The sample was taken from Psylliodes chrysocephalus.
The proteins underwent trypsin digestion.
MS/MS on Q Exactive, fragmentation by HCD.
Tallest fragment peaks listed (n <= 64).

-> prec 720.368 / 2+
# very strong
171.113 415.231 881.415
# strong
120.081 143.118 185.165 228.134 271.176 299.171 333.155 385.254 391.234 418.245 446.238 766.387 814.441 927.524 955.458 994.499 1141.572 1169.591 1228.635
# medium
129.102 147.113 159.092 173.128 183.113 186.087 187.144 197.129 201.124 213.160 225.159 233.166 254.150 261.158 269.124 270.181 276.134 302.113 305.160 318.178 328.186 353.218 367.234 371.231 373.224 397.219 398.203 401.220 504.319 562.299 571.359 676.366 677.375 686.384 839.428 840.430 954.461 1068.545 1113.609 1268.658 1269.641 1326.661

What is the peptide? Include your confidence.
IGGAFLN[Deamidated]GFFPGNK 99%

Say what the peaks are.
- y1, 147.113
- y2, 261.158
- y3, 318.178
- y4, 415.231
- y5, 562.299
- y7, 766.387
- y8, 881.415
- y9, 994.499
- y10, 1141.572
- y13, 1326.661
- b2, 171.113
- b3, 228.134
- b4, 299.171
- b5, 446.238
- y1-H2O, 129.102
- y4-H2O, 397.219
- y4-NH3, 398.203
- a2, 143.118
- a4, 271.176
- a5, 418.245
- internal GGA, 186.087
- internal PGN, 269.124
- internal GAF, 276.134
- internal GGAF, 333.155
- imm(F), 120.081

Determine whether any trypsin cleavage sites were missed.
None were missed.

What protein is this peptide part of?
Aspartate aminotransferase (PSYICH_LOCUS13423, A0A9P0D3T5), residues 134 to 147.